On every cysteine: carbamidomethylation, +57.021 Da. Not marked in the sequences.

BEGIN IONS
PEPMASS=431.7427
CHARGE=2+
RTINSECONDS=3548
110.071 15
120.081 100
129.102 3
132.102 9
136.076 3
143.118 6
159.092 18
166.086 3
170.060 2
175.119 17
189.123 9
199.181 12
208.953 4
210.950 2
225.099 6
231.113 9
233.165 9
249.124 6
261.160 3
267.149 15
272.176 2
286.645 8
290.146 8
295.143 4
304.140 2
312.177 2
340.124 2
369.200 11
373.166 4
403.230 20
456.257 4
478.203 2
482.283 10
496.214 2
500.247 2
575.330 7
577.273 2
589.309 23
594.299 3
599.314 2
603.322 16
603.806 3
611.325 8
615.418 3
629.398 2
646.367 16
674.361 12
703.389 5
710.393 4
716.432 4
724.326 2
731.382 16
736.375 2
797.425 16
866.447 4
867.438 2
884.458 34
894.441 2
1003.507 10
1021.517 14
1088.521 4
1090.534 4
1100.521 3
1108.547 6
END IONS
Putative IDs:
1. RIEGFAGL	0.45
2. anything else	0.55
Assignments: [(120.081, "imm(F)"), (132.102, "y_1"), (189.123, "y_2"), (456.257, "b_4"), (575.330, "a_5"), (603.322, "b_5"), (646.367, "a_6"), (674.361, "b_6"), (703.389, "a_7"), (731.382, "b_7")]

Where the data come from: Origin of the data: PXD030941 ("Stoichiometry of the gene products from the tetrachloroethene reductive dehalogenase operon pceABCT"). The proteins underwent trypsin digestion. Mass spectrometer used: Orbitrap Exploris 480.